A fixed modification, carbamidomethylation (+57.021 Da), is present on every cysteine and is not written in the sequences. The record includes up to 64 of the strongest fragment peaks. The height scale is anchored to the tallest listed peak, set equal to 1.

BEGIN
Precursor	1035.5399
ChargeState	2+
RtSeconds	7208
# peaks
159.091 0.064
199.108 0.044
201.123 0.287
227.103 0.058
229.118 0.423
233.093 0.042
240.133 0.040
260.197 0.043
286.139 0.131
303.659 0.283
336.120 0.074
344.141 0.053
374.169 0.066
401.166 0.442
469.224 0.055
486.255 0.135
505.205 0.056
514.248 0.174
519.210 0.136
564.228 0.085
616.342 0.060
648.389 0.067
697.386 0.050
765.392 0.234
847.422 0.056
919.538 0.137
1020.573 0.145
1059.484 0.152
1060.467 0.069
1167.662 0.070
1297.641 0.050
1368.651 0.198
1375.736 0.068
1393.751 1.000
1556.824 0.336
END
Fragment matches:
mz,ion
260.197,y2
648.389,y6
919.538,y9
1167.662,y11
1393.751,y13
697.386,y13++
1556.824,y14
286.139,b3
401.166,b4
514.248,b5
1375.736,y13-H2O
486.255,a5
199.108,int(PE-CO)
201.123,int(SL)
227.103,int(PE)
229.118,int(DI)
374.169,int(PEF)
Putative IDs:
  GDIDIYPEFTGTITSSLLK, probability 90%
Chemical formula: C94H148N20O32 | Monoisotopic mass: 2069.0569 Da | Precursor mass error: +4.1 ppm | Matched intensity: 66% | Species: Streptococcus mutans | Order not shown by the fragments: G1-I3, P7-E8, F9-T10, G11-I13, T14-L17, L18-K19

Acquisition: Species of origin: Streptococcus mutans serotype C. Sample details: material: cytoplasmic membrane; medium: Terleckyj defined medium; genotype: wild type. The proteins had been digested by trypsin. Acquisition instrument: Q Exactive HF.